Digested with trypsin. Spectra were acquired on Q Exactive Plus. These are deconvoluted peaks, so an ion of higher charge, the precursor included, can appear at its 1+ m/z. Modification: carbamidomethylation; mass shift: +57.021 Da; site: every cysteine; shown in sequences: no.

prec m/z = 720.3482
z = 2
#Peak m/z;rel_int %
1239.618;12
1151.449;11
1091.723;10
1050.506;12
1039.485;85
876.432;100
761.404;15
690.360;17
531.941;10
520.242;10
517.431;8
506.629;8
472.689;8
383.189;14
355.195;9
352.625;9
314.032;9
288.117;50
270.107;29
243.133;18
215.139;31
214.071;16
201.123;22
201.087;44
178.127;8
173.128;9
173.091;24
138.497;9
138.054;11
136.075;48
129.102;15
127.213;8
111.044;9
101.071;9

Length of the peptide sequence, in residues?
Peptide length = 13 residues.

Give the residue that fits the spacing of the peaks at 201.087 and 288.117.
For a gap of 87.030, the match is serine (S), with residue mass 87.032.

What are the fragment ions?
690.360 y6, 761.404 y7 +A, 876.432 y8 +N[Deamidated], 1039.485 y9 +Y, 520.242 y9++, 1239.618 y11 +SL, 201.087 b2 +AE, 288.117 b3 +S, 129.102 y1-H2O, 270.107 b3-H2O, 383.189 b4-H2O, 173.091 a2, 173.128 int. SL-CO, 201.123 int. SL, 136.075 imm(Y)

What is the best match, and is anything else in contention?
1. AESLYN[Deamidated]ALDESVK (prob. 0.99)

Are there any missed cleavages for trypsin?
It has none.

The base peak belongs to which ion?
That's y8 at m/z 876.432, in other words the last 8 residues (NALDESVK), charge 1+.

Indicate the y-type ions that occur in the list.
y6, y7, y8, y9 and y11.

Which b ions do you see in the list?
b2 and b3.